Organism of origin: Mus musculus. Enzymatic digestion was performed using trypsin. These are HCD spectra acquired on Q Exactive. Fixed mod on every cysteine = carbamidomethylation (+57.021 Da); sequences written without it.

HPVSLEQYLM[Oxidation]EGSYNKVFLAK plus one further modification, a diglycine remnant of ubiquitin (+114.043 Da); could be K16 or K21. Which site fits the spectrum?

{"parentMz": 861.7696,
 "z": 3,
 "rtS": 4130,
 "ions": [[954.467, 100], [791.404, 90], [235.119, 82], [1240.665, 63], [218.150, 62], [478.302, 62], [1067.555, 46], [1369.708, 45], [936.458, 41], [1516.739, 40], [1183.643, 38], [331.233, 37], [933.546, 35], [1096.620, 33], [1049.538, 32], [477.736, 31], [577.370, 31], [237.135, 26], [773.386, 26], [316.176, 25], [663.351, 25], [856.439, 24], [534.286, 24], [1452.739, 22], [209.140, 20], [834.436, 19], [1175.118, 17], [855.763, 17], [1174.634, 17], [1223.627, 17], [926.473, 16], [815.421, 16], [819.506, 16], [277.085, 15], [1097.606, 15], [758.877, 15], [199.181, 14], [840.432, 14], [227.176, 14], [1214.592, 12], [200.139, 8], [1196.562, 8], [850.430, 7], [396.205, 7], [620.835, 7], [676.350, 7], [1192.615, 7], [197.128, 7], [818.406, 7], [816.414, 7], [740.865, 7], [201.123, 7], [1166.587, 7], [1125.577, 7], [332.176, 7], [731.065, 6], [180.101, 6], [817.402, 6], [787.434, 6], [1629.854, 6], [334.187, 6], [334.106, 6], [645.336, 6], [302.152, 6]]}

HPVSLEQYLM[Oxidation]EGSYNK[GG]VFLAK, with K16 as the site. A modification at K16 accounts for y2 at 218.150, y3 at 331.233 and y4 at 478.302, whereas one at K21 does not.

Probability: 99%
Fragment ions:
- 197.128: int(PV)
- 200.139: y2-18
- 201.123: y2-17
- 218.150: y2
- 235.119: b2
- 277.085: int(M[Oxidation]E)
- 316.176: b3-18
- 331.233: y3
- 332.176: b6^2
- 334.106: int(M[Oxidation]EG)
- 334.187: b3
- 396.205: b7^2
- 477.736: b8^2
- 478.302: y4
- 534.286: b9^2
- 577.370: y5
- 620.835: y10^2
- 645.336: b6-18
- 663.351: b6
- 676.350: y11-18^2
- 758.877: y12^2
- 773.386: b7-18
- 791.404: b7
- 815.421: y13^2
- 819.506: y6
- 840.432: prec-64^3
- 855.763: prec-18^3
- 926.473: a8
- 933.546: y7
- 936.458: b8-18
- 954.467: b8
- 1049.538: b9-18
- 1067.555: b9
- 1096.620: y8
- 1166.587: y19-17^2
- 1183.643: y9
- 1196.562: b10-18
- 1214.592: b10
- 1223.627: y20^2
- 1240.665: y10
- 1369.708: y11
- 1452.739: y12-64
- 1516.739: y12
- 1629.854: y13